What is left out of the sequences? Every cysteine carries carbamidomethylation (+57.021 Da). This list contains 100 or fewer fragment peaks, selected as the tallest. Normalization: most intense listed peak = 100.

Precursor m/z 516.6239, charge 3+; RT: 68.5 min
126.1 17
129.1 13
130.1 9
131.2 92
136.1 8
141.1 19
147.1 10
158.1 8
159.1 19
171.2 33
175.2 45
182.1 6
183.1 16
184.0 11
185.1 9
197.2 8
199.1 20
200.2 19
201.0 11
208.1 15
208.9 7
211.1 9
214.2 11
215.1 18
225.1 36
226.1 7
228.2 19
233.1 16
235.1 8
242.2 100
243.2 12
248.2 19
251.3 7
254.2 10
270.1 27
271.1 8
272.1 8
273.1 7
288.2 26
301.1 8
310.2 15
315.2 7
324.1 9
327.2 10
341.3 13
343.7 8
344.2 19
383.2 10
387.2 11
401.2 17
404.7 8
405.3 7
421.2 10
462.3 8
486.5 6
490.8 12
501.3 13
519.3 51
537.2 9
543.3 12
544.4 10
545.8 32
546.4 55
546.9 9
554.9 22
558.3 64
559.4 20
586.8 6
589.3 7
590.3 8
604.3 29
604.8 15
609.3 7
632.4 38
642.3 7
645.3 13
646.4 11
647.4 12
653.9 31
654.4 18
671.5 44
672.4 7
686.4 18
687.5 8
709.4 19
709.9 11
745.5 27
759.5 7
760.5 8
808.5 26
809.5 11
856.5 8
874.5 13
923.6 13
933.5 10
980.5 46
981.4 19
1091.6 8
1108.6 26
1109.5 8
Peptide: LQVVQGDHLGNVLR [0.99]
Theoretical neutral mass: 1546.8580 Da | Cleavages seen: 12 of 13 | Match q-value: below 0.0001 | Protein: Endothelin-converting enzyme 1 (AB1Y20_018229, A0AB34JNN3) | Residues: 436-449 | Neutral mass: 1546.850 Da
Peaks accounted for: 158.1 = y1-NH3; 171.2 = b3(2+); 175.2 = y1; 214.2 = a2; 225.1 = b2-NH3; 242.2 = b2; 251.3 = y4(2+); 288.2 = y2; 324.1 = b3-NH3; 341.3 = b3; 387.2 = y3; 404.7 = y7(2+); 462.3 = y8(2+); 490.8 = y9(2+); 501.3 = y4; 545.8 = y10-H2O(2+); 554.9 = y10(2+); 558.3 = y5; 559.4 = y5+i; 604.3 = y11(2+); 653.9 = y12(2+); 671.5 = y6; 672.4 = y6+i; 808.5 = y7; 809.5 = y7+i; 923.6 = y8; 980.5 = y9; 981.4 = y9+i; 1091.6 = y10-NH3; 1108.6 = y10; 1109.5 = y10+i

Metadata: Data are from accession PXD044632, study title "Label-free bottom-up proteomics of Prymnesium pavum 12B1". The biological material was derived from Prymnesium parvum. Digestion: trypsin. Tandem mass spectra were obtained on Orbitrap Fusion by means of HCD fragmentation. Fragment masses are of low resolution, good to about 0.5 m/z.